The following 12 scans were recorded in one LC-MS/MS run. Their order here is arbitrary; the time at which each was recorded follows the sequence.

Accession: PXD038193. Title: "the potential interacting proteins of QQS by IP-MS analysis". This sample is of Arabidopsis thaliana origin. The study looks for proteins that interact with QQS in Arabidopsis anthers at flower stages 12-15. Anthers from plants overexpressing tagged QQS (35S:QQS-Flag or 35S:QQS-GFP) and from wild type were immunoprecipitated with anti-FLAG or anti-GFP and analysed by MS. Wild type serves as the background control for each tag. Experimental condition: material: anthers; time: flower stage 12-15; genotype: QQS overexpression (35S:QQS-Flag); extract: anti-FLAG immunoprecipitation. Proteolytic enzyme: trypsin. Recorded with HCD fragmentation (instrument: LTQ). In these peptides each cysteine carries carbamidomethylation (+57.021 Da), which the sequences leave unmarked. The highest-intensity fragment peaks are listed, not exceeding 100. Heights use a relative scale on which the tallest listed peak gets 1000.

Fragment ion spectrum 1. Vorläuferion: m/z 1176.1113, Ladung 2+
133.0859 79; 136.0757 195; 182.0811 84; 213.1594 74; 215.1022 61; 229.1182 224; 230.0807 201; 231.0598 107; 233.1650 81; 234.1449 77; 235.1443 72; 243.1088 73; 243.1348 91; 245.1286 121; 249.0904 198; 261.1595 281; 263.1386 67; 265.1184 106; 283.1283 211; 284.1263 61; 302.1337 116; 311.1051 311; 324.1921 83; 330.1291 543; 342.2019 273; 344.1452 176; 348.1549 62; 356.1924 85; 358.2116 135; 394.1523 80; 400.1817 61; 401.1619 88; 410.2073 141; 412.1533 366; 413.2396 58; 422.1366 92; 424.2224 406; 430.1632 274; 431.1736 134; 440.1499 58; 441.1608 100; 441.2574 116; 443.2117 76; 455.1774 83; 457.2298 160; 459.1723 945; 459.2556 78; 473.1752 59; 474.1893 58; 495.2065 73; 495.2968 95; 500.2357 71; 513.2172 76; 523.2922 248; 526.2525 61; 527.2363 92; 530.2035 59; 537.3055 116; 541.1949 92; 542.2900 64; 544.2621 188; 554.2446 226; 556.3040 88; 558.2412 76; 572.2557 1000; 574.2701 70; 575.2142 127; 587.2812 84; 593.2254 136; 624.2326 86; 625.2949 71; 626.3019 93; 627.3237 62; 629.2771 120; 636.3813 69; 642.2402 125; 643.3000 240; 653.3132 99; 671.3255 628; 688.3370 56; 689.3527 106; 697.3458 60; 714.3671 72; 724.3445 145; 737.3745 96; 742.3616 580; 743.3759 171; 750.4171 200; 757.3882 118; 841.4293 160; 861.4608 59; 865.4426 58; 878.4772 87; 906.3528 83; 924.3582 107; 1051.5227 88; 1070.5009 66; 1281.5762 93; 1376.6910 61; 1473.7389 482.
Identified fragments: 1473.74 [y14], 424.22 [b3], 261.16 [b2], 523.29 [b4], 750.42 [b6], 136.08 [Y immonium], 537.31 [y5], 737.37 [y14^2], 495.30 [a4], 1051.52 [y10], 878.48 [b7], 233.17 [a2], 234.14 [y2], 636.38 [b5], 1376.69 [y13], 861.46 [b7-NH3], 865.44 [y9]
Match: IFYVLNQPPEVWDGGVGFVSK
Conf.: near certain, 99%
RT (min): 53.1

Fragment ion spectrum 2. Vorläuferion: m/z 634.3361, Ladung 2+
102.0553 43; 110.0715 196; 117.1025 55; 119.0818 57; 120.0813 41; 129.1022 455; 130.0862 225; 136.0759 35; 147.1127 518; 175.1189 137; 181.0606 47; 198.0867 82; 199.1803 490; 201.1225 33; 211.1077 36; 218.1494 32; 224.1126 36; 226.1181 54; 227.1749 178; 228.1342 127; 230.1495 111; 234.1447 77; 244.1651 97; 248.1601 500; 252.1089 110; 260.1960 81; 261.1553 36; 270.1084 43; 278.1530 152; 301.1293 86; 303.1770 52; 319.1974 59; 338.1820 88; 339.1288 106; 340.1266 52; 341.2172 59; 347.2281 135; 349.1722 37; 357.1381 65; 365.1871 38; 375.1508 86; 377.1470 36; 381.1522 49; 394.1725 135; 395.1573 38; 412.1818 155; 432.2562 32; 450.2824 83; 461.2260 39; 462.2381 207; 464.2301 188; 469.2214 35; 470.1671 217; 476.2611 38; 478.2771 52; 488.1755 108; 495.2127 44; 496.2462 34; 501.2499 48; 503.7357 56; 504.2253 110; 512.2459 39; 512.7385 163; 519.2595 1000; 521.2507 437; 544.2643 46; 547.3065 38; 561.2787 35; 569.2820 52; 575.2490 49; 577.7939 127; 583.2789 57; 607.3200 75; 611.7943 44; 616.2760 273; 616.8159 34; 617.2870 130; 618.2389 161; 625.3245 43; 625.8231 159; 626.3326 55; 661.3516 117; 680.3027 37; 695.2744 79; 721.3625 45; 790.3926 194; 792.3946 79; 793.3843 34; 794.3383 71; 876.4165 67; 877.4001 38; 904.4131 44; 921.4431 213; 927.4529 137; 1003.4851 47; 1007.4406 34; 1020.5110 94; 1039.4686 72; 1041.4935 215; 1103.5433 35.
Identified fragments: 147.11 [y1], 248.16 [y2], 199.18 [a2], 129.10 [y1-H2O], 521.25 [y9^2], 130.09 [y1-NH3], 1041.49 [y9], 921.44 [b8], 110.07 [H immonium], 790.39 [y7], 464.23 [y8^2], 227.17 [b2], 512.74 [y9-NH3^2], 625.82 [precursor-NH3^2], 927.45 [y8], 347.23 [y3], 228.13 [int IN], 577.79 [y10^2], 661.35 [y6], 230.15 [y2-H2O], 252.11 [int NH], 1020.51 [b9], 450.28 [a4], 792.39 [b7], 607.32 [b5], 341.22 [b3], 569.28 [y10-NH3^2], 478.28 [b4], 381.15 [int NHE], 1003.49 [b9-NH3], 721.36 [b6], 904.41 [b8-NH3], 102.06 [E immonium], 625.32 [precursor-H2O^2], 512.25 [y9-H2O^2], 461.23 [b8^2], 547.31 [y5], 224.11 [int NH-CO], 1103.54 [b10-H2O], 561.28 [b10^2], 201.12 [int VT]
Match: LINHENAEVTK
Conf.: near certain, 99%
RT (min): 8.4

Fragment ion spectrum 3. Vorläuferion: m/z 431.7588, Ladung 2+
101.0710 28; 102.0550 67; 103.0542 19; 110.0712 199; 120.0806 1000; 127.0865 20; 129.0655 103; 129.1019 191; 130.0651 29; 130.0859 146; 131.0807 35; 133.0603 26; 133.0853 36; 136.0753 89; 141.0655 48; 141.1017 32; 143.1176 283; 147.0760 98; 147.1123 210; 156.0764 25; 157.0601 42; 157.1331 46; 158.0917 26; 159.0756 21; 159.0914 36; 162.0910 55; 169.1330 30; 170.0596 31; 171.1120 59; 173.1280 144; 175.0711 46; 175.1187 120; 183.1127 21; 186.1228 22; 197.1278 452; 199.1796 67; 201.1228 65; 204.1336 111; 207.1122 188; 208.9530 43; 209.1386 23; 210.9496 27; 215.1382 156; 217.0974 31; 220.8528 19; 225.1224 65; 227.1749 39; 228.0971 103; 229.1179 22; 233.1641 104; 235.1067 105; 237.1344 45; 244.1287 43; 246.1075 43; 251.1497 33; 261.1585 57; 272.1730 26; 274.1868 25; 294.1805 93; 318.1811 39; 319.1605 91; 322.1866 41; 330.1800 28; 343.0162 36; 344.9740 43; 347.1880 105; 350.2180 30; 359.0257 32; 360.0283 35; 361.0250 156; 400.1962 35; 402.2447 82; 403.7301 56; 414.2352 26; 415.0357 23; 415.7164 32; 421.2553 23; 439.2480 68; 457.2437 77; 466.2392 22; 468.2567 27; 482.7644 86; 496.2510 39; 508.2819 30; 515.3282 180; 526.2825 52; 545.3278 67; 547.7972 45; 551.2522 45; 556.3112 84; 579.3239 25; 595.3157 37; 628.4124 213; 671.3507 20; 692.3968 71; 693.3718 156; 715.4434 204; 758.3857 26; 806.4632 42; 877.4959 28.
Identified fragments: 120.08 [F immonium], 628.41 [y5], 715.44 [y6], 207.11 [a2], 515.33 [y4], 175.12 [y1], 235.11 [b2], 402.24 [y3], 217.10 [b2-H2O], 330.18 [b3-H2O], 101.07 [Q immonium], 158.09 [y1-NH3], 274.19 [y2]
Match: FSLLQVR
Conf.: near certain, 99%
Probably co-isolated: ELSSALHVYFK (3+, m/z 431.90): 147.11 [y1], 294.18 [y2], 457.24 [y3], 556.31 [y4], 693.37 [y5], 877.50 [y7]
RT (min): 38.2

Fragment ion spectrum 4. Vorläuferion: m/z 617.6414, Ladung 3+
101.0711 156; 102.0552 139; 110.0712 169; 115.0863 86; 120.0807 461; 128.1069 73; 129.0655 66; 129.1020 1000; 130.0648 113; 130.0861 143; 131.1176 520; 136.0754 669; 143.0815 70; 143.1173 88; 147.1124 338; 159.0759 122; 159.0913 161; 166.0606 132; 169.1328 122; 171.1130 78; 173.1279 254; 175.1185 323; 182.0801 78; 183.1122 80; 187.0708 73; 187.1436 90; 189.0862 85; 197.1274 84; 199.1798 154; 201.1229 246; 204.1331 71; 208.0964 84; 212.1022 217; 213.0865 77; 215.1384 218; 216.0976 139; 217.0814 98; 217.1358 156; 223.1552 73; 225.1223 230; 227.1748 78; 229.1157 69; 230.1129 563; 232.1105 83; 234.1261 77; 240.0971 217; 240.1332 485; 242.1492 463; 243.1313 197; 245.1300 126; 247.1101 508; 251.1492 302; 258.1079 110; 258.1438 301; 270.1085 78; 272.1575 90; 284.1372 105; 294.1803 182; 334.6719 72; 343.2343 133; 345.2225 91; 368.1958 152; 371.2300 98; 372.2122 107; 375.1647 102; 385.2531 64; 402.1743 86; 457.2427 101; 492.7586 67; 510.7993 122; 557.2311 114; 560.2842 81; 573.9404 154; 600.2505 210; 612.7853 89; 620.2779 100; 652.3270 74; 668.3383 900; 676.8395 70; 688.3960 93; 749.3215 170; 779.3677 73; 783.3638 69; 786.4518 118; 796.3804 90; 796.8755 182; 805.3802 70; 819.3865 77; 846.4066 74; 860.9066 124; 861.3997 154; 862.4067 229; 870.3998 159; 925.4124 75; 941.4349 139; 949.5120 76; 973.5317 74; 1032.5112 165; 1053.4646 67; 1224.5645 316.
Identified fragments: 129.10 [y1-H2O], 668.34 [y5], 136.08 [Y immonium], 242.15 [b2], 120.08 [F immonium], 147.11 [y1], 1224.56 [y10], 225.12 [b2-NH3], 294.18 [y2], 796.88 [y13-NH3^2], 159.09 [W immonium], 870.40 [y7], 101.07 [Q immonium], 130.09 [y1-NH3], 941.43 [y8], 102.06 [E immonium], 860.91 [y14-NH3^2], 557.23 [int PWASD], 375.16 [int PNY], 457.24 [y3], 796.38 [y13-H2O^2], 612.79 [y10^2], 779.37 [b13^2], 334.67 [y5^2], 805.38 [y13^2], 676.84 [y11^2], 783.36 [y6]
Match: IQQEKPWASDPNYFK
Conf.: near certain, 99%
Probably co-isolated: VTGLLECDGIR (2+, m/z 616.82): 175.12 [y1], 201.12 [b2], 258.14 [b3], 345.22 [y3], 371.23 [b4], 620.28 [y5], 749.32 [y6], 862.41 [y7], 1032.51 [y9]
RT (min): 29.6

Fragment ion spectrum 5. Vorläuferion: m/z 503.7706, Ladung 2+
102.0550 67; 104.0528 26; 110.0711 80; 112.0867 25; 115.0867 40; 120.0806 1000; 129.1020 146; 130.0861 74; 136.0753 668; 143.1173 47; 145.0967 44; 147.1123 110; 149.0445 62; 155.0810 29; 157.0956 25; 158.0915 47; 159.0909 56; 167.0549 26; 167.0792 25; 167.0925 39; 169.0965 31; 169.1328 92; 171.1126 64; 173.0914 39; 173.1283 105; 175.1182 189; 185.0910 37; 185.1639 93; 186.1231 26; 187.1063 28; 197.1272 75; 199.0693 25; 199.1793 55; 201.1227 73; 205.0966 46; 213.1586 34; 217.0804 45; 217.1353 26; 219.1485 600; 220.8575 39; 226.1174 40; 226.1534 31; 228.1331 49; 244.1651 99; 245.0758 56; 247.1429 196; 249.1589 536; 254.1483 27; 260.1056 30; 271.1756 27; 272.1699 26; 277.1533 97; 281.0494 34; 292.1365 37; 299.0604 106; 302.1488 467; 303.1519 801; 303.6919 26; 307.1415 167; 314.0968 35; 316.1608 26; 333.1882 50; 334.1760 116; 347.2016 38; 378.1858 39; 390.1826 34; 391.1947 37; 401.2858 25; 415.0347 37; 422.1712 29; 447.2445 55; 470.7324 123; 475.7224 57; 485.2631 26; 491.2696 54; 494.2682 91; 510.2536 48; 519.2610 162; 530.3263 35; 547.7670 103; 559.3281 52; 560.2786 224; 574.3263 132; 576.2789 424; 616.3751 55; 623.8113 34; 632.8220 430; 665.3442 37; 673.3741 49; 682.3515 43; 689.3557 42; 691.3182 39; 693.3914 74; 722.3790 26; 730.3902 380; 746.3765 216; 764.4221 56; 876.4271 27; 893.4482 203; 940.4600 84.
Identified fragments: 120.08 [F immonium], 893.45 [y8], 175.12 [y1], 494.27 [y4], 171.11 [b2], 143.12 [a2], 158.09 [y1-NH3], 347.20 [y3], 876.43 [y8-NH3], 722.38 [y6], 112.09 [R-NH3 immonium]
Match: LGNDIFTAR
Conf.: very likely, 85%
Alternative assignments: IYGLGPVCK, long shot, 10%
RT (min): 26.7

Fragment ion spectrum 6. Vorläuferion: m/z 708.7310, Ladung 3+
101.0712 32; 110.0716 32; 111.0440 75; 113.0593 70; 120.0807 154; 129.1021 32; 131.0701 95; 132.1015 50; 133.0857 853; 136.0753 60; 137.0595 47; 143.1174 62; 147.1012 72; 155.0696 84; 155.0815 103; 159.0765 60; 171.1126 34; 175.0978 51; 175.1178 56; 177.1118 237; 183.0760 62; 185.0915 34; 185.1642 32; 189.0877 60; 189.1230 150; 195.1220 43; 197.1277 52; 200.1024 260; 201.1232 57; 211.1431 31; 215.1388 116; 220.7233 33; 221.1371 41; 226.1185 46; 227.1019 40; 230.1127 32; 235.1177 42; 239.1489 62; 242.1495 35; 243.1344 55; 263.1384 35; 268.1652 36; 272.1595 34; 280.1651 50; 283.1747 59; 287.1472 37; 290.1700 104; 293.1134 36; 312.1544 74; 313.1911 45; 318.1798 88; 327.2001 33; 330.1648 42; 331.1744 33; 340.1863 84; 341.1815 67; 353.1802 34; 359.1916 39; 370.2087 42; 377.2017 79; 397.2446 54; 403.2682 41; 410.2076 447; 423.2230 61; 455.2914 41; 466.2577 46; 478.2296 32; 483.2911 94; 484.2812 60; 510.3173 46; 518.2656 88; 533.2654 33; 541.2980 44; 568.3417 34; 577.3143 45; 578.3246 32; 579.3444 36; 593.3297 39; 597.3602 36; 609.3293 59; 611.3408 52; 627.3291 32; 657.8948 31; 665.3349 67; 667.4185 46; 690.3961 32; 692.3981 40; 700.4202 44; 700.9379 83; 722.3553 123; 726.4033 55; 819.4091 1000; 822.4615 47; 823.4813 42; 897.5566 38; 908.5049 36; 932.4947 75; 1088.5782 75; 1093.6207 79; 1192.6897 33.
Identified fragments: 819.41 [y8], 410.21 [y8^2], 200.10 [b2], 120.08 [F immonium], 722.36 [y7], 483.29 [b5], 518.27 [y5], 340.19 [int LPE], 1093.62 [b11], 1088.58 [y11], 932.49 [y9], 665.33 [y6], 183.08 [b2-NH3], 175.12 [y1], 611.34 [int PELTLG], 822.46 [b8], 370.21 [b4], 268.17 [int GLP], 272.16 [int TLG], 353.18 [b4-NH3], 1192.69 [b12], 101.07 [Q immonium]
Match: AQLGLPELTLGVIPGFGGTQR
Conf.: near certain, 99%
RT (min): 54.9

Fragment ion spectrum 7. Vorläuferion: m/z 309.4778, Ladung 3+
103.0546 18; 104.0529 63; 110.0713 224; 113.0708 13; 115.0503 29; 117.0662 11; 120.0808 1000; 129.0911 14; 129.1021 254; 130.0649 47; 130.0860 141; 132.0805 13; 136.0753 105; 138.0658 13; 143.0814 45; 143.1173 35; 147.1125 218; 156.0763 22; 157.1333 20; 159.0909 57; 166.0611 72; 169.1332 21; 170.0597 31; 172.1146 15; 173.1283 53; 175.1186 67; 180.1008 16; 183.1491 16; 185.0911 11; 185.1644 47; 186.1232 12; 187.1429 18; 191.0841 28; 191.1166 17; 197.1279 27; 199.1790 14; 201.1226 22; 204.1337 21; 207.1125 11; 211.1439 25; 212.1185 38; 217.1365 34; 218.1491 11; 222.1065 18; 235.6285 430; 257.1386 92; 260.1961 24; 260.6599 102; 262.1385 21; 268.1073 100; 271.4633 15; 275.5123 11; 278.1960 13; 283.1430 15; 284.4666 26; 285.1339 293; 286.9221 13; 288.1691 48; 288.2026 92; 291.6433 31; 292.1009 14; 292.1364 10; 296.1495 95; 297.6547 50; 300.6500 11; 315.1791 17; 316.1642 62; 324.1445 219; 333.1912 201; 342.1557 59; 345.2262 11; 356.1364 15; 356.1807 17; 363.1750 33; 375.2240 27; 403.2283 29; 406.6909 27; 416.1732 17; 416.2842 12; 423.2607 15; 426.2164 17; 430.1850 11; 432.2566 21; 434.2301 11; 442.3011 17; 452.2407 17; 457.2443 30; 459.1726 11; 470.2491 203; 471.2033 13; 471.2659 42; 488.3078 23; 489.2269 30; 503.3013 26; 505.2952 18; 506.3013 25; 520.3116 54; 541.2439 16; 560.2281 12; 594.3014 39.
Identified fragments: 120.08 [F immonium], 129.10 [y1-H2O], 110.07 [H immonium], 147.11 [y1], 130.09 [y1-NH3], 136.08 [Y immonium], 104.05 [M immonium], 297.65 [y4^2], 594.30 [y4], 363.18 [y5^2], 457.24 [y3], 115.05 [b2], 406.69 [y6^2], 416.17 [int MHF], 356.14 [int SMH], 271.46 [y6^3]
Match: GGSMHFYK
Conf.: near certain, 98%
RT (min): 11.4

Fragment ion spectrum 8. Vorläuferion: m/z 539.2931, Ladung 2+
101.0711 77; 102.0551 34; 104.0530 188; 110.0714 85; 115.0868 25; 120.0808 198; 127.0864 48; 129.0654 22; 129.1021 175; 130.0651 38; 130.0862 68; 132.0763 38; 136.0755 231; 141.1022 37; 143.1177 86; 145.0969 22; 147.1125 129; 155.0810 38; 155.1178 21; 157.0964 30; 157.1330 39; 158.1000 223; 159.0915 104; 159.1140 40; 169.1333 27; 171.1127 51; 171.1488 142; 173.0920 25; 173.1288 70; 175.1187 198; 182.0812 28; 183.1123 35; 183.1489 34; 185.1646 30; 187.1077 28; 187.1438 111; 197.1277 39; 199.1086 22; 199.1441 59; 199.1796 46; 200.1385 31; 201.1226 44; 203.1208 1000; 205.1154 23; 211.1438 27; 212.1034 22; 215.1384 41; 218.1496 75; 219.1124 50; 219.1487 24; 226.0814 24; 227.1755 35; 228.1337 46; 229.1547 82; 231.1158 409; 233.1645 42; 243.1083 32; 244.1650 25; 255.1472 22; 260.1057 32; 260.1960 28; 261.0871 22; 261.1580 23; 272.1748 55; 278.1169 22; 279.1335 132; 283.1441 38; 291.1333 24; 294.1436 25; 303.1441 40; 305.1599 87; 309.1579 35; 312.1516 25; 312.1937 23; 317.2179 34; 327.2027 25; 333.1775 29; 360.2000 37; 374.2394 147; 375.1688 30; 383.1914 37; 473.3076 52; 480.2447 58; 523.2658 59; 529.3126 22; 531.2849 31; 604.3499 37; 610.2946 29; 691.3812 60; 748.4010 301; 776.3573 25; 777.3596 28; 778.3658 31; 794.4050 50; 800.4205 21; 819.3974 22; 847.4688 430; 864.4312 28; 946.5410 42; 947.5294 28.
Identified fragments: 203.12 [a2], 847.47 [y9], 231.12 [b2], 748.40 [y8], 104.05 [M immonium], 129.10 [y1-H2O], 374.24 [y4], 171.15 [int VV-CO], 147.11 [y1], 143.12 [int GI-CO], 130.09 [y1-NH3], 691.38 [y7], 199.14 [int VV], 473.31 [y5], 171.11 [int GI], 228.13 [int GGI], 946.54 [y10], 604.35 [y6], 317.22 [y3], 375.17 [int VGSM], 157.10 [int VG], 260.20 [y2], 327.20 [int VGGI]
Match: MVVGSMVGGIK
Conf.: near certain, 99%
RT (min): 30.6

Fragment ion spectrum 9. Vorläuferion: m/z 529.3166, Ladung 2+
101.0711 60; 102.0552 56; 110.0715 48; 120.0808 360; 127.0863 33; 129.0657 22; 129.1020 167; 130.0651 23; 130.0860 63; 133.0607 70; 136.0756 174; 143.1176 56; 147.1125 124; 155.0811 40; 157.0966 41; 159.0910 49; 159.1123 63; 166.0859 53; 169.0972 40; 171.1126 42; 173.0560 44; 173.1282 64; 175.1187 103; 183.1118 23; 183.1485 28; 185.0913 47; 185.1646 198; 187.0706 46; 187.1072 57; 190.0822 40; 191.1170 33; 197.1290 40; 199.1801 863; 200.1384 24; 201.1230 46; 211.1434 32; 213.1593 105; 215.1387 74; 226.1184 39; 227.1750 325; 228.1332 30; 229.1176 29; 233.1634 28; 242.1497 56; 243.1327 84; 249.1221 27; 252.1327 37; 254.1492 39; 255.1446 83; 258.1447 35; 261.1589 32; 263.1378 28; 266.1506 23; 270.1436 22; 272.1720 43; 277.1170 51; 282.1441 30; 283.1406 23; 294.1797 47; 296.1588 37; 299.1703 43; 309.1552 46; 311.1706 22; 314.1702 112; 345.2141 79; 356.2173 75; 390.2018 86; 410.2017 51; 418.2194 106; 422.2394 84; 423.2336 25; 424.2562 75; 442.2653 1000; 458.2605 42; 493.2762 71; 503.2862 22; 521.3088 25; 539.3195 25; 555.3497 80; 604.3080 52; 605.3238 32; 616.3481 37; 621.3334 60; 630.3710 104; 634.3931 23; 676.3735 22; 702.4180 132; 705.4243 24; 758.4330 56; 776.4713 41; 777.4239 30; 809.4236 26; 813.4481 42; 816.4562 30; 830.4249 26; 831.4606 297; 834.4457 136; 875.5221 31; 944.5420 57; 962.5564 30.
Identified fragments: 442.27 [y4], 199.18 [a2], 120.08 [F immonium], 227.18 [b2], 831.46 [y7], 129.10 [y1-H2O], 702.42 [y6], 147.11 [y1], 390.20 [int LEF], 243.13 [int LE], 555.35 [y5], 345.21 [y3], 356.22 [b3], 424.26 [y4-H2O], 215.14 [int LE-CO], 130.09 [y1-NH3], 944.54 [y8], 102.06 [E immonium], 277.12 [int EF], 813.45 [y7-H2O], 296.16 [int PPT], 261.16 [int FL], 211.14 [int LP], 233.16 [int FL-CO], 183.15 [int LP-CO], 249.12 [int EF-CO], 503.29 [b4]
Match: LLEFLPPTK
Conf.: near certain, 99%
RT (min): 42.6

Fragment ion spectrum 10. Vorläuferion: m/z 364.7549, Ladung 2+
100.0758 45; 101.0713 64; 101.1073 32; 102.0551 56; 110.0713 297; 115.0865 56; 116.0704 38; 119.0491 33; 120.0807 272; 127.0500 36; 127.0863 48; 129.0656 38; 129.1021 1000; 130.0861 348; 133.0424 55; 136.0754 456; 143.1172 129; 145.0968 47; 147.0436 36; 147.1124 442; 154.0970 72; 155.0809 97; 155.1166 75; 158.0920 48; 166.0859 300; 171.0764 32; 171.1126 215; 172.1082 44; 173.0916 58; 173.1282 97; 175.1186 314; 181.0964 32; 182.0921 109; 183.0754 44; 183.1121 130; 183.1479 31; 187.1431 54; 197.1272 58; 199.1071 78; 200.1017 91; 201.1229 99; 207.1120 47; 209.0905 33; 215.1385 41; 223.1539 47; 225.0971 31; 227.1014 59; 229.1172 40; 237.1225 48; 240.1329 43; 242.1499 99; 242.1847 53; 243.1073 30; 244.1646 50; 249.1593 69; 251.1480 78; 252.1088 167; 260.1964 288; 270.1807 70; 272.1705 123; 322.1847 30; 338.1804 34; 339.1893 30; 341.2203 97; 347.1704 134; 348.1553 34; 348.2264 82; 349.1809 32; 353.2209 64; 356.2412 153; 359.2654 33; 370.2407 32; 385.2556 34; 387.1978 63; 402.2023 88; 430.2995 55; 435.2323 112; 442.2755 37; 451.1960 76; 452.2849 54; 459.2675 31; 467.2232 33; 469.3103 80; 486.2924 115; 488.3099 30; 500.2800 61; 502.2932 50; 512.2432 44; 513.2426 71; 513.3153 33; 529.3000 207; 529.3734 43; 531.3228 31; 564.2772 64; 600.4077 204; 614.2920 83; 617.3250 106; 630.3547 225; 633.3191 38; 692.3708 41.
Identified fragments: 129.10 [y1-H2O], 147.11 [y1], 130.09 [y1-NH3], 260.20 [y2], 600.41 [y6], 356.24 [precursor-NH3^2], 183.11 [b2-NH3], 469.31 [b5], 353.22 [b4-NH3], 430.30 [y4], 452.28 [b5-NH3], 242.18 [y2-H2O], 529.37 [y5], 359.27 [y3], 101.11 [a1], 370.24 [b4]
Match: KAVAVLK
Conf.: near certain, 98%
RT (min): 8.1

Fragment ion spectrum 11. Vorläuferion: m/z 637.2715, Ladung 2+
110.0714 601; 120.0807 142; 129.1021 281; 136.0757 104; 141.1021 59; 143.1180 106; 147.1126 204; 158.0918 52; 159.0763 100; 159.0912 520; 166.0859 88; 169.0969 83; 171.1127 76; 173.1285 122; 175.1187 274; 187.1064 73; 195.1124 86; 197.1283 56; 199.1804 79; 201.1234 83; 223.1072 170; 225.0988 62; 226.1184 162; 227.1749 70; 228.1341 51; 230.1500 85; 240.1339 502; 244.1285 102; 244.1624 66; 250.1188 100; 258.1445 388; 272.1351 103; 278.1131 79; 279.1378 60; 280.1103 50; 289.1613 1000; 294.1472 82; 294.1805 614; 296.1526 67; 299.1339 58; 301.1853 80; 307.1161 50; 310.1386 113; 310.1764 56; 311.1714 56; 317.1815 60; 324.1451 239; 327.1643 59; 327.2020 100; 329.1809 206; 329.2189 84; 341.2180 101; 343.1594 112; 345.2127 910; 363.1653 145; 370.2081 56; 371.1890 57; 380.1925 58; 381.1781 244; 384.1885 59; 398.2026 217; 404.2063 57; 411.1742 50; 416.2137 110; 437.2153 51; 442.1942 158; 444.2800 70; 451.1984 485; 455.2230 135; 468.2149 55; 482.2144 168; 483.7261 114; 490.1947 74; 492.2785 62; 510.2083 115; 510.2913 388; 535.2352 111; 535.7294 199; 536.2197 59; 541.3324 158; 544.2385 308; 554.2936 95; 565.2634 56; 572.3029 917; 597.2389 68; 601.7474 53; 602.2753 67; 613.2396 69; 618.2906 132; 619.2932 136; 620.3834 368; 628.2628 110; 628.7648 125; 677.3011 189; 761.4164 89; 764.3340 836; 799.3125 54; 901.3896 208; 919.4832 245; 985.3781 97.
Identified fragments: 289.16 [y2], 764.33 [y6], 110.07 [H immonium], 159.09 [W immonium], 451.20 [y7^2], 544.24 [y8^2], 175.12 [y1], 901.39 [y7], 535.73 [y8-NH3^2], 677.30 [y5], 482.21 [a4], 442.19 [y7-H2O^2], 628.76 [precursor-H2O^2 iso1], 510.21 [b4], 343.16 [int LDN], 535.24 [y8-H2O^2], 628.26 [precursor-H2O^2], 272.14 [y2-NH3], 159.08 [a2], 985.38 [b8], 597.24 [b5], 601.75 [y9^2], 158.09 [y1-NH3], 411.17 [int WHS]
Match: ADWHSCLDNR
Conf.: near certain, 99%
RT (min): 17.5

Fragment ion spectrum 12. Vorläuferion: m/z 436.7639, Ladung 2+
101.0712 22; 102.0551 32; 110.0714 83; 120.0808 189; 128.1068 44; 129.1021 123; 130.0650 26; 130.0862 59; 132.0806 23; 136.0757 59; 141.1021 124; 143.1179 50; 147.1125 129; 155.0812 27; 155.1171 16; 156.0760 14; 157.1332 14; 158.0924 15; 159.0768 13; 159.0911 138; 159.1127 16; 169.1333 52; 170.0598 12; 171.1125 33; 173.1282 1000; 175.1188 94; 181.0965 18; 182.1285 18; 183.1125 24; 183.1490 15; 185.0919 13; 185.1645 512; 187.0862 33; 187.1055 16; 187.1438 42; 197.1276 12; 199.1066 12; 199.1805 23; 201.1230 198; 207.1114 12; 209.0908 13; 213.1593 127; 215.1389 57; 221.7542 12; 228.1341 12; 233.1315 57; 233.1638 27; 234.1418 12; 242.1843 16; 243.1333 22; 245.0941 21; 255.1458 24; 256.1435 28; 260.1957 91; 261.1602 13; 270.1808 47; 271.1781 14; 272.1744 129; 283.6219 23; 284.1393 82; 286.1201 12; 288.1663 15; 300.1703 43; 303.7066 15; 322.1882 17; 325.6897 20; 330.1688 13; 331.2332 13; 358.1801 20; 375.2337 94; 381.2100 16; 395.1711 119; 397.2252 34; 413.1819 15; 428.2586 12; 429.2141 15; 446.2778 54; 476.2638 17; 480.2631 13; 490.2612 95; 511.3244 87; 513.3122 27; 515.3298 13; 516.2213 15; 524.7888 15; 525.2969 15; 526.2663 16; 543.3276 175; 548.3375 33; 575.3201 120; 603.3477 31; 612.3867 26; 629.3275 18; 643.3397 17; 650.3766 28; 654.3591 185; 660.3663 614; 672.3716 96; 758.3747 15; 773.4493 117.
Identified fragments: 660.37 [y6], 185.16 [a2], 213.16 [b2], 773.45 [y7], 490.26 [y4], 175.12 [y1], 375.23 [y3], 270.18 [b3], 603.35 [y5], 643.34 [y6-NH3], 242.18 [a3], 158.09 [y1-NH3], 271.18 [y2-NH3]
Match: VLGIDSLR
Conf.: near certain, 99%
RT (min): 31.5